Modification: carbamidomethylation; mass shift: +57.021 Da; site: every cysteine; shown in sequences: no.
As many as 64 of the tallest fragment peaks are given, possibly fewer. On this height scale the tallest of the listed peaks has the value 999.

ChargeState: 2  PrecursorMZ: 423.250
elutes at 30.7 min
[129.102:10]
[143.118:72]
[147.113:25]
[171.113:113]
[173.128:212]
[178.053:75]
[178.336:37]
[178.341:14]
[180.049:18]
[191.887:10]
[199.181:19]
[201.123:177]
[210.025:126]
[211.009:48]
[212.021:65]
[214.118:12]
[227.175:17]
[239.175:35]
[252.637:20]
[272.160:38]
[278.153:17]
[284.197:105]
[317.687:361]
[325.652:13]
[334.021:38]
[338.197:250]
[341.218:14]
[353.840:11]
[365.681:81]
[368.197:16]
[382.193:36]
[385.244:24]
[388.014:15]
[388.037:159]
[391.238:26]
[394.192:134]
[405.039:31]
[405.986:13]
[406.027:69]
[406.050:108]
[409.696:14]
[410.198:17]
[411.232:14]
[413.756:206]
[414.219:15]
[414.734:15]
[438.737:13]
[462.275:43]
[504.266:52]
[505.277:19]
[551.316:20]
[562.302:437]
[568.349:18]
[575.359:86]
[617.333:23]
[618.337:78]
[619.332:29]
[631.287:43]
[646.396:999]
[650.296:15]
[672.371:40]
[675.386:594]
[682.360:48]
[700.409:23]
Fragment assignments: y1-H2O (129.102), a2 (143.118), y1 (147.113), b2 (171.113), y2 (278.153), b3 (284.197), y6 2+ (338.197), b4 (341.218), y3 (391.238), parent-NH3 2+ (414.734), y4 (505.277), b6-NH3 (551.316), y5 (562.302), b6 (568.349), y6 (675.386), b7-NH3 (682.360)
Proposed peptide: GLIGNLMK
Confidence: 0.99
Mods: none | Molecular formula: C37H68N10O10S | Theoretical neutral mass: 844.4841 Da | Explained intensity: 32% | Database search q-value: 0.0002 | Measured neutral mass: 844.485 Da

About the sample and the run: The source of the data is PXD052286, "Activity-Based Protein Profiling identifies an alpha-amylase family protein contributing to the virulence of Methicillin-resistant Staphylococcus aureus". The sample analysed here came from Staphylococcus aureus. Sample details: strain: USA300 JE2; material: cells; medium: tryptic soy agar with 100 mM MgCl2; time: 24 h growth; extract: streptavidin enrichment of probe-labelled proteins. The digesting enzyme was trypsin. Run on LTQ Orbitrap, fragmented with CID.